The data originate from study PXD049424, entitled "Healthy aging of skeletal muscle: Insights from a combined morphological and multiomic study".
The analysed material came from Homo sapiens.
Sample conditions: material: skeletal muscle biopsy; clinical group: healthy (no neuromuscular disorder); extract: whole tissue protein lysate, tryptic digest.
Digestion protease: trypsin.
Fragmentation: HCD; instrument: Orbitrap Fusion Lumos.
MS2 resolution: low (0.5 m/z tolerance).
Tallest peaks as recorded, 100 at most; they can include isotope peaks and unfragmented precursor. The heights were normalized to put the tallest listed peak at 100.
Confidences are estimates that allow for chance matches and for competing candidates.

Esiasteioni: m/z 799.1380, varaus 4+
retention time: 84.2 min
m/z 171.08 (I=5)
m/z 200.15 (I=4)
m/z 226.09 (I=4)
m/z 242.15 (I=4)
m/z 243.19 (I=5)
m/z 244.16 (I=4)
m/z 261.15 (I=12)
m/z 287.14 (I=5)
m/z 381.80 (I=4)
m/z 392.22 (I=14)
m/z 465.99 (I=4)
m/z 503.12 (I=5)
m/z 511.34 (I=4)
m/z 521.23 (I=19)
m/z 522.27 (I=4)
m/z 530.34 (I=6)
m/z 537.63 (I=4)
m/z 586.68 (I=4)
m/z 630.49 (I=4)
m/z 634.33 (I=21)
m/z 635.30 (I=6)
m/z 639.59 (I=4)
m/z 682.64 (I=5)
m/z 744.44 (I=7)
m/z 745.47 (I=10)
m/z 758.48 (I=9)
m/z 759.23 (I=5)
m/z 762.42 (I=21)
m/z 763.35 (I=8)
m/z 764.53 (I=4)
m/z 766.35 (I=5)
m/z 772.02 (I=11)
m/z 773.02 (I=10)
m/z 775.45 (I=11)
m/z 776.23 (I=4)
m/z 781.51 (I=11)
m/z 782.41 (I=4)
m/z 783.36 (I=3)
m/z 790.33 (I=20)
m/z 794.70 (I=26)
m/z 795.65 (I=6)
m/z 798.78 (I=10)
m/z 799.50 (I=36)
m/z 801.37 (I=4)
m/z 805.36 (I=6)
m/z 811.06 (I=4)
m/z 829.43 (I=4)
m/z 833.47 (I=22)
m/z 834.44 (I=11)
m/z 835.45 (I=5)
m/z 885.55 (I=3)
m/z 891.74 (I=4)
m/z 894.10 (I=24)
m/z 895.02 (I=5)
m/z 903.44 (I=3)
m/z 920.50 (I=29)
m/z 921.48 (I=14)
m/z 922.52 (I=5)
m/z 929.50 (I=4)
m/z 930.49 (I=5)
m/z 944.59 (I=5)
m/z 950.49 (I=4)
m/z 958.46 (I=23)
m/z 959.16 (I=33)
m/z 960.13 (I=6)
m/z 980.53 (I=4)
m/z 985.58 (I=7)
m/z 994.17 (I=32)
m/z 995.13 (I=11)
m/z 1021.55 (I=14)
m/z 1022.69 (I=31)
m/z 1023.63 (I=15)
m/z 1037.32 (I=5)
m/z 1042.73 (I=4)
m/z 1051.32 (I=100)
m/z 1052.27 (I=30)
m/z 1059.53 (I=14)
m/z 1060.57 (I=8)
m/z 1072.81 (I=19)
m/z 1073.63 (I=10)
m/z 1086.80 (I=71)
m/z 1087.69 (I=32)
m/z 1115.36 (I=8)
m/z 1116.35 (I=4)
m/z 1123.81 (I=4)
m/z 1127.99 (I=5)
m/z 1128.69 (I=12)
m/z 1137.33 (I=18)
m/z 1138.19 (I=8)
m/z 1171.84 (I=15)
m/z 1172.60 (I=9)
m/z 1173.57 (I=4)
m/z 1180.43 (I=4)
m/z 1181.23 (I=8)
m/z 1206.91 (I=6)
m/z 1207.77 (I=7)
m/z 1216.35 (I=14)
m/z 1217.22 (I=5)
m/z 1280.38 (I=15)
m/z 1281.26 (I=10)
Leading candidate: SDLSRELEEISERLEEAGGATSAQIEMNK with an M+1 precursor
Conf.: 0.90
PTMs: none
Theoretical neutral mass: 3191.5252 Da
Bond coverage: 15 of 28
Measured neutral mass: 3192.523 Da (M+1 peak)
Residues whose order the peaks leave open: S1-L7, I10-L14, E15-A17, N28-K29
Peaks accounted for: 261.15: y(2) | 392.22: y(3) | 521.23: y(4) | 634.33: y(5) | 762.42: y(6) | 833.47: y(7) | 920.50: y(8) | 1021.55: y(9) | 511.34: y(9)++ | 801.37: b(7) | 930.49: b(8) | 1059.53: b(9) | 829.43: b(14)++ | 994.17: b(17)++ | 1022.69: b(18)++ | 1051.32: b(19)++ | 1086.80: b(20)++ | 1137.33: b(21)++ | 758.48: b(21)+++ | 1216.35: b(23)++ | 1280.38: b(24)++ | 243.19: y(2)-H2O | 744.44: y(6)-H2O | 745.47: y(6)-NH3 | 1171.84: b(22)-H2O++ | 894.10: b(15)++ or y(17)-H2O++ | 958.46: b(16)++ or y(18)-H2O++ | 794.70: precursor-H2O++++ | 522.27: y(4) M+1 | 635.30: y(5) M+1 | 763.35: y(6) M+1 | 834.44: y(7) M+1 | 921.48: y(8) M+1 | 1060.57: b(9) M+1